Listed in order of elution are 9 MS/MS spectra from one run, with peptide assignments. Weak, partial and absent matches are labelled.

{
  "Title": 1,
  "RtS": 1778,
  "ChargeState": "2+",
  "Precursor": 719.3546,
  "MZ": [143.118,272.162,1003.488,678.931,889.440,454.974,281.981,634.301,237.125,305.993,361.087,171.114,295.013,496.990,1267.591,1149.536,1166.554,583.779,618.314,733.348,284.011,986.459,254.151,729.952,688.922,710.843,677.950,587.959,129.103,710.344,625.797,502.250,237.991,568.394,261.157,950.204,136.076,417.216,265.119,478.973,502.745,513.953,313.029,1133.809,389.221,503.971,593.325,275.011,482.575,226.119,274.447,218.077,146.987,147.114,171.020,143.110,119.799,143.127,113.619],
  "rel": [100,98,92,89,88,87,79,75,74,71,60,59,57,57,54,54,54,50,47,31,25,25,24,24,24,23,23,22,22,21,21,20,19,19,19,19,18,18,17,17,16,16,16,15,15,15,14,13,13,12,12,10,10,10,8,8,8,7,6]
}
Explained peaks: 147.114 -> y1 +K, 261.157 -> y2 +N, 618.314 -> y5 +N(deam)NK, 733.348 -> y6 +D, 889.440 -> y8 +GV, 1003.488 -> y9 +N, 502.250 -> y9^2, 1166.554 -> y10 +Y, 583.779 -> y10^2, 1267.591 -> y11 +T, 634.301 -> y11^2, 171.114 -> b2 +AV, 272.162 -> b3 +T, 129.103 -> y1-18, 986.459 -> y9-17, 1149.536 -> y10-17, 625.797 -> y11-17^2, 254.151 -> b3-18, 417.216 -> b4-18, 143.118 -> a2, 710.344 -> parent-18^2, 710.843 -> parent-17^2, 237.125 -> internal TY-28, 265.119 -> internal TY, 136.076 -> Imm-Y
First choice: AVTYNGVDN(deam)NKNK (low); or AVTYNGVDNN(deam)KNK (low); or AVTYNGVDNNKN(deam)K (very low)
The doubt is over which residue is modified.

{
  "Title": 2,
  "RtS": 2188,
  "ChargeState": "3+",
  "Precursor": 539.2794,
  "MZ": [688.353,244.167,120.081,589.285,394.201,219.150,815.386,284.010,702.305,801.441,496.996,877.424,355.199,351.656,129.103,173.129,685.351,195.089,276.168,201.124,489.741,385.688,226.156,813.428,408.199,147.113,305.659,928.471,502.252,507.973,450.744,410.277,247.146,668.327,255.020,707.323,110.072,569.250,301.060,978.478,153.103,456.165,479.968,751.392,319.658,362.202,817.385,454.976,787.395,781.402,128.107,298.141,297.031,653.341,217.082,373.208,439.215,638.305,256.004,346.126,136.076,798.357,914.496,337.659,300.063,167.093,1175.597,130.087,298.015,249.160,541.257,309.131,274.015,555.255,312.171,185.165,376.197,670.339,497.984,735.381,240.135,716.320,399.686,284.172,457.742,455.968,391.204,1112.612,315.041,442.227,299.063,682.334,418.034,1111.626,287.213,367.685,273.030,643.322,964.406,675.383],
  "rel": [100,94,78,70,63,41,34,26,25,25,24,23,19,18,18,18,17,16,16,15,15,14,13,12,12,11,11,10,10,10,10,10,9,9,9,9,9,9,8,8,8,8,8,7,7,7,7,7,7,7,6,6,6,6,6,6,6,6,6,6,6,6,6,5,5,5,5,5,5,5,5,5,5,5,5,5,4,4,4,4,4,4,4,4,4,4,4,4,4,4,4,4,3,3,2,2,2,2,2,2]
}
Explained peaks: 147.113 -> y1 +K, 244.167 -> y2 +P, 373.208 -> y3 +E, 502.252 -> y4 +E, 589.285 -> y5 +S, 688.353 -> y6 +V, 801.441 -> y7 +L, 1175.597 -> y10 +NM(ox)L, 685.351 -> y12^2 +GH, 247.146 -> b2 +FV, 702.305 -> b6, 351.656 -> b6^2, 815.386 -> b7 +L, 408.199 -> b7^2, 928.471 -> b8 +L, 129.103 -> y1-18, 130.087 -> y1-17, 226.156 -> y2-18, 355.199 -> y3-18, 670.339 -> y6-18, 653.341 -> y12-64^2, 638.305 -> b6-64, 751.392 -> b7-64, 798.357 -> b7-17, 399.686 -> b7-17^2, 219.150 -> a2, 276.168 -> a3, 787.395 -> a7, 167.093 -> internal GH-28, 195.089 -> internal GH, 217.082 -> internal SE, 309.131 -> internal GHN, 346.126 -> internal SEE, 456.165 -> internal GHNM(ox), 110.072 -> Imm-H, 120.081 -> Imm-F
First choice: FVGHNM(ox)LLVSEEPK (very high)
Molecular formula: C72H114N18O22S
Monoisotopic mass: 1614.8076 Da
Bond coverage: 10 of 13

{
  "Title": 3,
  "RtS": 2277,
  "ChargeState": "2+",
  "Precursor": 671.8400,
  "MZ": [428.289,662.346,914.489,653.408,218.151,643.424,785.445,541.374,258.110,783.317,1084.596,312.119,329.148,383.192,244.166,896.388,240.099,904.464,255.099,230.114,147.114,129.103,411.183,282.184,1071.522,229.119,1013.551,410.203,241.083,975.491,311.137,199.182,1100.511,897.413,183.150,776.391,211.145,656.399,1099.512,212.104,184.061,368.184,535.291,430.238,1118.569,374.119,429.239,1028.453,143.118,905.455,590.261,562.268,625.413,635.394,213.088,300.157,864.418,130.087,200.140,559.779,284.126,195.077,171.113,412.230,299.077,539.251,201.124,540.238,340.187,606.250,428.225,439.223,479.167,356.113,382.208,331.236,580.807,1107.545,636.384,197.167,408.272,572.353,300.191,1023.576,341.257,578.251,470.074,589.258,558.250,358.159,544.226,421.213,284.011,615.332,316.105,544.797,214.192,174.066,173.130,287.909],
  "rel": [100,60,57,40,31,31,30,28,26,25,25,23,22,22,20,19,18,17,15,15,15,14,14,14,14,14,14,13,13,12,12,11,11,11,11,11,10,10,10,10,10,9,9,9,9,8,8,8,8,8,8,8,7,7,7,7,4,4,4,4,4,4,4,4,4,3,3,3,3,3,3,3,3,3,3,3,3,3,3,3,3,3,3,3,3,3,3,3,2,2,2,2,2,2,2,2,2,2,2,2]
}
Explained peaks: 147.114 -> y1 +K, 218.151 -> y2 +A, 331.236 -> y3 +I, 428.289 -> y4 +P, 541.374 -> y5 +I, 656.399 -> y6 +D, 785.445 -> y7 +E, 914.489 -> y8 +E, 1013.551 -> y9 +V, 1084.596 -> y10 +A, 258.110 -> b2 +QE, 329.148 -> b3 +A, 129.103 -> y1-18, 130.087 -> y1-17, 200.140 -> y2-18, 201.124 -> y2-17, 240.099 -> b2-18, 241.083 -> b2-17, 311.137 -> b3-18, 312.119 -> b3-17, 410.203 -> b4-18, 539.251 -> b5-18, 540.238 -> b5-17, 783.317 -> b7-18, 230.114 -> a2, 662.346 -> parent-18^2, 143.118 -> internal AV-28, 171.113 -> internal AV, 183.150 -> internal IP-28, 211.145 -> internal IP, 229.119 -> internal VE, 282.184 -> internal PIA, 300.157 -> internal EAV, 356.113 -> internal EED-18, 374.119 -> internal EED
First choice: QEAVEEDIPIAK isolated at M+1 (high)
Molecular formula: C58H96N14O22
Monoisotopic mass: 1340.6824 Da
Bond coverage: 10 of 11

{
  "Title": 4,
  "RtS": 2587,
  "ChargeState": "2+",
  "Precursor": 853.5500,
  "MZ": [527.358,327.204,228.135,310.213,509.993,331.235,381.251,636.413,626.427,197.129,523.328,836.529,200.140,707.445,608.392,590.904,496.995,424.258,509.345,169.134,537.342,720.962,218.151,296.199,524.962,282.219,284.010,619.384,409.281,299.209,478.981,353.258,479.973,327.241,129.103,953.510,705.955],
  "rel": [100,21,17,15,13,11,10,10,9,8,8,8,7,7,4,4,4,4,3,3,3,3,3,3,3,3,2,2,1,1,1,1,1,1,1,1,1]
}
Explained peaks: 218.151 -> y2 +AK, 331.235 -> y3 +I, 527.358 -> y5 +PV, 626.427 -> y6 +V, 129.103 -> y1-18, 200.140 -> y2-18, 836.529 -> b7-17, 169.134 -> internal VP-28, 197.129 -> internal VP, 228.135 -> internal NI, 296.199 -> internal VPV, 310.213 -> internal IVP, 327.204 -> internal VNI, 327.241 -> internal KVV, 381.251 -> internal PVIA, 409.281 -> internal IVPV, 424.258 -> internal NIVP
First choice: (ac)-KRLSKVVNIVPVIAK (high)
Molecular formula: C79H144N22O19
Monoisotopic mass: 1705.0978 Da
Bond coverage: 4 of 14

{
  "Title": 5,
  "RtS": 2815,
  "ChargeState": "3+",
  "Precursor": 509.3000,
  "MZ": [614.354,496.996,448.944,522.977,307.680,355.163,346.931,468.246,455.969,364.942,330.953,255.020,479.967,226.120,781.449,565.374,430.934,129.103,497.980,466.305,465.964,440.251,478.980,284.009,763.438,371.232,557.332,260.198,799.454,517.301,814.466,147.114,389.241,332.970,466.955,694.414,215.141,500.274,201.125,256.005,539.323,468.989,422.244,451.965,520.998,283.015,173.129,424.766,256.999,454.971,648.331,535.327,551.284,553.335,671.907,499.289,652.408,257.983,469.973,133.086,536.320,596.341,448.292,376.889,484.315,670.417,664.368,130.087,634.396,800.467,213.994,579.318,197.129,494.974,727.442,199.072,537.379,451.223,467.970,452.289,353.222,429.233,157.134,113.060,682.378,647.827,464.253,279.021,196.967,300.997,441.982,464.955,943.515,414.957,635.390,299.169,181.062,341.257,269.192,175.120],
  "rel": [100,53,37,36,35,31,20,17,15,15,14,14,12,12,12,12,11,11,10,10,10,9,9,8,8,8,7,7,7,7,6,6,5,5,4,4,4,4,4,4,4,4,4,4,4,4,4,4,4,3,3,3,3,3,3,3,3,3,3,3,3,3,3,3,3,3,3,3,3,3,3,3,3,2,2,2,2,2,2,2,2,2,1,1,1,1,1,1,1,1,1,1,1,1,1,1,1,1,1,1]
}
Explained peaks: 147.114 -> y1 +K, 260.198 -> y2 +I, 389.241 -> y3 +E, 517.301 -> y4 +Q, 614.354 -> y5 +P, 307.680 -> y5^2, 727.442 -> y6 +L, 814.466 -> y7 +S, 943.515 -> y8 +E, 129.103 -> y1-18, 130.087 -> y1-17, 371.232 -> y3-18, 499.289 -> y4-18, 500.274 -> y4-17, 596.341 -> y5-18, 299.169 -> y5-17^2, 226.120 -> b2-17, 341.257 -> internal KLV, 355.163 -> internal PQE, 429.233 -> internal LVES, 468.246 -> internal LPQE
First choice: (carb)-AKKLVESLPQEIK (high)
Molecular formula: C68H120N18O21
Monoisotopic mass: 1524.8875 Da
Bond coverage: 8 of 12

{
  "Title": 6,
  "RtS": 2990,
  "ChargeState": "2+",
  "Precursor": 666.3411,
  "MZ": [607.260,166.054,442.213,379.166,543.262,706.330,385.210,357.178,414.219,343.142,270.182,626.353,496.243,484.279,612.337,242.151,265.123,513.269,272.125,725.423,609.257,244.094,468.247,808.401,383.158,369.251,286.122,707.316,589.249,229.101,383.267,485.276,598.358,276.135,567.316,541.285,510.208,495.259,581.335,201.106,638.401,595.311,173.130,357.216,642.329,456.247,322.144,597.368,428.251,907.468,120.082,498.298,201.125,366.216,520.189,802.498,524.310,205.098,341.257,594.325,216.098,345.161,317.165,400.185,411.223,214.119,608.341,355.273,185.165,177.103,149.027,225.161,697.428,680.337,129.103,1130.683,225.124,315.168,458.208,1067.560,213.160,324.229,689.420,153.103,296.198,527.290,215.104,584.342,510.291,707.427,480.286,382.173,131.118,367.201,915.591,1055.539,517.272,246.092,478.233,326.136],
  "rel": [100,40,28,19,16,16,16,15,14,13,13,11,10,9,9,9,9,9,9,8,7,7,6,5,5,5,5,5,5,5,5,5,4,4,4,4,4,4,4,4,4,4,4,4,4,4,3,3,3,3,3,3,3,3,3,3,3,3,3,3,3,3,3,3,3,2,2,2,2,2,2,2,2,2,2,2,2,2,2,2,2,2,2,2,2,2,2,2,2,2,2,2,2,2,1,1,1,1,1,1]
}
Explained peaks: 166.054 -> y1 +M(ox), 265.123 -> y2 +V, 322.144 -> y3 +G, 379.166 -> y4 +G, 510.208 -> y5 +M, 607.260 -> y6 +P, 706.330 -> y7 +V, 242.151 -> b2 +IQ, 357.178 -> b3 +D, 456.247 -> b4 +V, 513.269 -> b5 +G, 626.353 -> b6 +L, 725.423 -> b7 +V, 1067.560 -> b11, 201.125 -> y2-64, 315.168 -> y4-64, 543.262 -> y6-64, 642.329 -> y7-64, 225.124 -> b2-17, 495.259 -> b5-18, 496.243 -> b5-17, 608.341 -> b6-18, 428.251 -> a4, 485.276 -> a5, 598.358 -> a6, 697.428 -> a7, 185.165 -> internal LV-28, 201.106 -> internal PM-28, 213.160 -> internal LV, 214.119 -> internal GGV, 215.104 -> internal DV, 216.098 -> internal QD-28, 229.101 -> internal PM, 244.094 -> internal QD, 246.092 -> internal MGG, 270.182 -> internal VGL, 272.125 -> internal DVG, 286.122 -> internal PMG, 343.142 -> internal PMGG, 345.161 -> internal MGGV, 369.251 -> internal VGLV, 385.210 -> internal DVGL, 400.185 -> internal QDVG, 442.213 -> internal PMGGV
First choice: IQDVGLVPMGGVM(ox) (very high)
Molecular formula: C57H98N14O18S2
Monoisotopic mass: 1330.6625 Da
Bond coverage: 11 of 12

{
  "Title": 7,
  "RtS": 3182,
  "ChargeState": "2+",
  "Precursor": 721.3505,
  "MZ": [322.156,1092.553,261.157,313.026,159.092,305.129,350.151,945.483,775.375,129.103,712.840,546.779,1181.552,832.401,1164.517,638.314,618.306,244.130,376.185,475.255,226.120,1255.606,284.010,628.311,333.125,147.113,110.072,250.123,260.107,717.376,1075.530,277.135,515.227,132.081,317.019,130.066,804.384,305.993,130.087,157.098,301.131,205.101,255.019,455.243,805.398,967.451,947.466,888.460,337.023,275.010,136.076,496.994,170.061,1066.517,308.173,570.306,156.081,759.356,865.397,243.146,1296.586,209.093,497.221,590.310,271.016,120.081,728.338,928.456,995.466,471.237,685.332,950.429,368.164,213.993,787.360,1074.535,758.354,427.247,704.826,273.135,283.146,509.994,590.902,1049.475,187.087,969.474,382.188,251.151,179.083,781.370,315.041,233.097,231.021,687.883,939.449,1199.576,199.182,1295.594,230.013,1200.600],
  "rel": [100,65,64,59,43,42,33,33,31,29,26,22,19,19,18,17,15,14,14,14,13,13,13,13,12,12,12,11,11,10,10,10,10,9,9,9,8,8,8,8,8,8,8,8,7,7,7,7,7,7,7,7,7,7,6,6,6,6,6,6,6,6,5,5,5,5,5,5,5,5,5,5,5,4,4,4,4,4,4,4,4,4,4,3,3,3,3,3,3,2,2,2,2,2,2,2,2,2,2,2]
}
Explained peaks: 147.113 -> y1 +K, 261.157 -> y2 +N, 376.185 -> y3 +D, 475.255 -> y4 +V, 638.314 -> y5 +Y, 775.375 -> y6 +H, 888.460 -> y7 +L, 945.483 -> y8 +G, 1092.553 -> y9 +F, 546.779 -> y9^2, 1255.606 -> y10 +Y, 628.311 -> y10^2, 350.151 -> b2 +WY, 497.221 -> b3 +F, 804.384 -> b6 +GLH, 967.451 -> b7 +Y, 1066.517 -> b8 +V, 1181.552 -> b9 +D, 1295.594 -> b10 +N, 129.103 -> y1-18, 130.087 -> y1-17, 243.146 -> y2-18, 244.130 -> y2-17, 758.354 -> y6-17, 928.456 -> y8-17, 1074.535 -> y9-18, 1075.530 -> y9-17, 322.156 -> a2, 939.449 -> a7, 712.840 -> parent-17^2, 251.151 -> internal LH, 273.135 -> internal HY-28, 301.131 -> internal HY, 308.173 -> internal GLH, 368.164 -> internal YFG, 455.243 -> internal FGLH, 471.237 -> internal GLHY, 515.227 -> internal HYVD, 110.072 -> Imm-H, 120.081 -> Imm-F, 136.076 -> Imm-Y, 159.092 -> Imm-W
First choice: WYFGLHYVDNK (very high)
Molecular formula: C71H92N16O17
Monoisotopic mass: 1440.6826 Da
Bond coverage: 10 of 10

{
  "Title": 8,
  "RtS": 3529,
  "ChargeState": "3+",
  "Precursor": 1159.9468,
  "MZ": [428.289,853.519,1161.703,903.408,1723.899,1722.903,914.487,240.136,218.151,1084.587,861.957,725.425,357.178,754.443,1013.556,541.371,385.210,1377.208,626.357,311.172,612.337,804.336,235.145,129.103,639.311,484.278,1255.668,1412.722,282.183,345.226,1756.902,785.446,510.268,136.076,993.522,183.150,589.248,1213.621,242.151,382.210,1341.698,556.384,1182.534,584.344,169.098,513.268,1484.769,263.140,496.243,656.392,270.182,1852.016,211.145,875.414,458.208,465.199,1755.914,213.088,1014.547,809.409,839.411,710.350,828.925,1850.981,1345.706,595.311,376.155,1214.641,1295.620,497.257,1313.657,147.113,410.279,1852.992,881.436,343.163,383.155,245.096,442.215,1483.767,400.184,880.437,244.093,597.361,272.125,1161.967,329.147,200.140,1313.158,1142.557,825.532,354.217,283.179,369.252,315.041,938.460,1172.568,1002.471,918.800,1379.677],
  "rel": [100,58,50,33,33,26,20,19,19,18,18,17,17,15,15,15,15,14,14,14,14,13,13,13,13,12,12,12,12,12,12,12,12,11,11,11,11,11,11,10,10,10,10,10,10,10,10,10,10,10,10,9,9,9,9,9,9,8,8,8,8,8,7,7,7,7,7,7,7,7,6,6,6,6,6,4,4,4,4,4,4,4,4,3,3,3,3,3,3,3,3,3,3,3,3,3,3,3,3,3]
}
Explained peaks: 147.113 -> y1 +K, 218.151 -> y2 +A, 428.289 -> y4 +PI, 541.371 -> y5 +I, 656.392 -> y6 +D, 785.446 -> y7 +E, 914.487 -> y8 +E, 1013.556 -> y9 +V, 1084.587 -> y10 +A, 1213.621 -> y11 +E, 1341.698 -> y12 +Q, 1412.722 -> y13 +A, 1483.767 -> y14 +A, 1722.903 -> y17 +PAA, 861.957 -> y17^2, 1313.158 -> y27^2, 584.344 -> b5, 754.443 -> b7 +GL, 853.519 -> b8 +V, 828.925 -> b17^2, 1755.914 -> b18 +V, 1852.992 -> b19 +P, 129.103 -> y1-18, 200.140 -> y2-18, 410.279 -> y4-18, 240.136 -> internal PAA, 270.182 -> internal VGL, 272.125 -> internal DVG, 282.183 -> internal PIA, 311.172 -> internal PAAA, 329.147 -> internal AQE, 343.163 -> internal QDV, 357.178 -> internal IQD, 369.252 -> internal VGLV, 382.210 -> internal PAAAA, 385.210 -> internal DVGL, 400.184 -> internal QDVG, 442.215 -> internal PMGGV, 510.268 -> internal PAAAAQ, 589.248 -> internal PMGGVM(ox), 1313.657 -> y27^2 isotope, 1723.899 -> y17 isotope
First choice: KIQDVGLVPMGGVM(ox)SGAVPAAAAQEAVEEDIPIAK (low); or KIQDVGLVPM(ox)GGVMSGAVPAAAAQEAVEEDIPIAK (low)
The doubt is over which residue is modified.

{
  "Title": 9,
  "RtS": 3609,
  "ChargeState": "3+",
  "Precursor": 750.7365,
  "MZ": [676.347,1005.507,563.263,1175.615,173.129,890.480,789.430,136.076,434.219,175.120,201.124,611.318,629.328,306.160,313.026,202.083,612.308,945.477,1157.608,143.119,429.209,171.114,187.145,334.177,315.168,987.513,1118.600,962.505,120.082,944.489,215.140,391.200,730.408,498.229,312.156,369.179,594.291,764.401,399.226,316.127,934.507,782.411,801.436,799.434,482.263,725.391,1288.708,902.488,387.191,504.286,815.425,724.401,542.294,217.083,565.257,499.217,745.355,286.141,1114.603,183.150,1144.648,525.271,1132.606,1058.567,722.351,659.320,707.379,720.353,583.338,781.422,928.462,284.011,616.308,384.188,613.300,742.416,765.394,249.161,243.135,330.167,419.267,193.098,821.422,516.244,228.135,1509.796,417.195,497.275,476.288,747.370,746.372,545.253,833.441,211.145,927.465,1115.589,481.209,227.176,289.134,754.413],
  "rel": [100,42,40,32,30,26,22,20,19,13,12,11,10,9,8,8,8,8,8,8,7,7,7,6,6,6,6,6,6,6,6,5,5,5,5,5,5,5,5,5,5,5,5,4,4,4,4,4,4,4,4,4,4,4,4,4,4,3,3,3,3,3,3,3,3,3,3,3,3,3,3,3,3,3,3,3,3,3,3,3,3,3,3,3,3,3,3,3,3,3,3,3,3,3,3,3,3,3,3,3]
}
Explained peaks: 175.120 -> y1 +R, 306.160 -> y2 +M, 434.219 -> y3 +Q, 563.263 -> y4 +E, 676.347 -> y5 +I, 789.430 -> y6 +I, 890.480 -> y7 +T, 1005.507 -> y8 +D, 1118.600 -> y9 +I, 1175.615 -> y10 +G, 1288.708 -> y11 +I, 201.124 -> b2 +SI, 315.168 -> b3 +N, 516.244 -> b5 +SN, 629.328 -> b6 +L, 742.416 -> b7 +L, 799.434 -> b8 +G, 962.505 -> b9 +Y, 1132.606 -> b11 +IG, 289.134 -> y2-17, 417.195 -> y3-17, 545.253 -> y4-18, 659.320 -> y5-17, 330.167 -> y5-17^2, 1157.608 -> y10-18, 384.188 -> b4-18, 498.229 -> b5-18, 499.217 -> b5-17, 611.318 -> b6-18, 612.308 -> b6-17, 724.401 -> b7-18, 725.391 -> b7-17, 781.422 -> b8-18, 782.411 -> b8-17, 944.489 -> b9-18, 945.477 -> b9-17, 1114.603 -> b11-18, 1115.589 -> b11-17, 173.129 -> a2, 934.507 -> a9, 143.119 -> internal LG-28, 171.114 -> internal LG, 187.145 -> internal TI-28, 202.083 -> internal NS, 215.140 -> internal TI, 217.083 -> internal DT, 227.176 -> internal LL, 228.135 -> internal IN, 243.135 -> internal IE, 286.141 -> internal GID, 316.127 -> internal NSN, 334.177 -> internal LGY, 387.191 -> internal GIDT, 391.200 -> internal GYIG, 399.226 -> internal IGID, 429.209 -> internal INSN, 136.076 -> Imm-Y
First choice: SINSNLLGYIGIDTIIEQMR (very high)
Molecular formula: C98H164N26O32S
Monoisotopic mass: 2249.1726 Da
Bond coverage: 17 of 19

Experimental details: Sample source (organism): Homo sapiens. Note that fragmentation was by HCD.